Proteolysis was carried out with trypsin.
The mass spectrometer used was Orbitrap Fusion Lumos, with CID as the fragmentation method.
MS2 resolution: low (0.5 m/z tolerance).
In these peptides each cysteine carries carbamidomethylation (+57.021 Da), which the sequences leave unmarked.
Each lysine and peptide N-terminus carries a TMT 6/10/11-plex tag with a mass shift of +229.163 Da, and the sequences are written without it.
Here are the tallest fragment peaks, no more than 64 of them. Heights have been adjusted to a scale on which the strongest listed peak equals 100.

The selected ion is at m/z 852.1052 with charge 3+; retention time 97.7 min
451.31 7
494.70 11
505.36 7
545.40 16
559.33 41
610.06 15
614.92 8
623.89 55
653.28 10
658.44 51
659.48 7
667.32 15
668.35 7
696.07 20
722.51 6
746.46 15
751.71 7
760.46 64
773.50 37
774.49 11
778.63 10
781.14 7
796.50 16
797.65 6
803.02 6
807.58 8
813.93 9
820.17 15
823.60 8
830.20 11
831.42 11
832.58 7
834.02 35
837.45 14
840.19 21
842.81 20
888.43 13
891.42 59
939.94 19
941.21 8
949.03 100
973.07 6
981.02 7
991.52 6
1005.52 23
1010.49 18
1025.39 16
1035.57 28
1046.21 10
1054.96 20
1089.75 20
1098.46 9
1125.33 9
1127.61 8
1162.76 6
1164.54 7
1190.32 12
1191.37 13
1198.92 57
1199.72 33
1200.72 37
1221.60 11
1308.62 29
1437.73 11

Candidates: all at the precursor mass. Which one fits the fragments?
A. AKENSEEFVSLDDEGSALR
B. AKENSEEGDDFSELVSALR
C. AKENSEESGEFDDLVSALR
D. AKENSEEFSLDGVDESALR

Select C (AKENSEESGEFDDLVSALR). How many b and y ions match? 13 for A, 14 for B, 24 for C and 13 for D.

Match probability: 99%
Ions assigned:
ion	m/z
y17(2+) or b13(2+)	949.03
b10(2+)	760.46
b12(2+)	891.42
b7(2+)	623.89
y6 or b2	658.44
b6(2+)	559.33
y7	773.50
b11(2+)	834.02
y12	1308.62
y9	1035.57
b14(2+)	1005.52
b16-H2O(2+)	1089.75
b9(2+)	696.07
b15(2+)	1054.96
b13-H2O(2+) or y17-H2O(2+)	939.94
y5	545.40
b8(2+)	667.32
y8	888.43
y11	1221.60
y13	1437.73
y7 13C	774.49
b15-H2O(2+)	1046.21
b16(2+)	1098.46
y18(2+)	1127.61
b4(2+)	451.31
y10	1164.54